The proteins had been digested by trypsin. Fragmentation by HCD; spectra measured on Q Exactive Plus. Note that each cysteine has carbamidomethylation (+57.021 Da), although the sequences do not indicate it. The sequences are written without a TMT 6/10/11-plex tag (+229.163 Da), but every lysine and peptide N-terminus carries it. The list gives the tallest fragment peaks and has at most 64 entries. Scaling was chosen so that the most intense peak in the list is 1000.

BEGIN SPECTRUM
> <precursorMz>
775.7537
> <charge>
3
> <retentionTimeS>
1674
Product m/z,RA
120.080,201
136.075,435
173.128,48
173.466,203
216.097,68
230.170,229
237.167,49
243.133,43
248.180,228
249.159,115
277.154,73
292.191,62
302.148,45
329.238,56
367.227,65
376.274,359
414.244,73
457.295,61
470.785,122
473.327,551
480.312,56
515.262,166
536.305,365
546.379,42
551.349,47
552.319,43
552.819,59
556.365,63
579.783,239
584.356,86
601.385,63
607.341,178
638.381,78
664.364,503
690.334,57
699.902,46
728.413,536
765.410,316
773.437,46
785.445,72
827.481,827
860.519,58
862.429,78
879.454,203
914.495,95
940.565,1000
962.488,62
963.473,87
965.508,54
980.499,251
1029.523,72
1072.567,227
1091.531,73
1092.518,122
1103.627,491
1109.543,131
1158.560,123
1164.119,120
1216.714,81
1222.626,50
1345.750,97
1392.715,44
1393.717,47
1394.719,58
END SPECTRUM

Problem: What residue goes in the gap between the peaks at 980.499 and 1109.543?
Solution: For a gap of 129.044, the match is glutamate (E), with residue mass 129.043.

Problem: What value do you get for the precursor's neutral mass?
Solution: 2324.239 Da [(m/z − 1.00728) × 3].

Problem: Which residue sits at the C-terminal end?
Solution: Lysine [K].

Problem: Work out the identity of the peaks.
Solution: 376.27 = y1; 536.31 = y2; 607.34 = y3; 664.36 = y4; 765.41 = y5; 879.45 = y6; 980.50 = y7; 1109.54 = y8; 1222.63 = y9; 329.24 = b1; 457.30 = b2; 556.37 = b3; 728.41 = b5; 827.48 = b6; 940.57 = b7; 1103.63 = b8; 1216.71 = b9; 1345.75 = b10; 862.43 = y6-NH3; 962.49 = y7-H2O; 963.47 = y7-NH3; 1091.53 = y8-H2O; 1092.52 = y8-NH3; 216.10 = int(TN); 243.13 = int(IE); 249.16 = int(IY-CO); 277.15 = int(IY); 136.08 = Imm-Y; 230.17 = intact tag

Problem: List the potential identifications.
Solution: VQVGDVIYIETNTGACK
Reliability: 99%

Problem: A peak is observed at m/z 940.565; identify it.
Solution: The ion b7 gives the peak at m/z 940.565; it corresponds to the first 7 residues (VQVGDVI), charge 1+.

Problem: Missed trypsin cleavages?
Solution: The peptide contains none.

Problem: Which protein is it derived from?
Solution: RuvB-like helicase (CTHT_0006820, G0RYI5, Chaetomium thermophilum), residues 186 to 202.

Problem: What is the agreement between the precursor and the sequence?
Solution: Referenced to the computed m/z of 775.7557, the error is -2.5 ppm.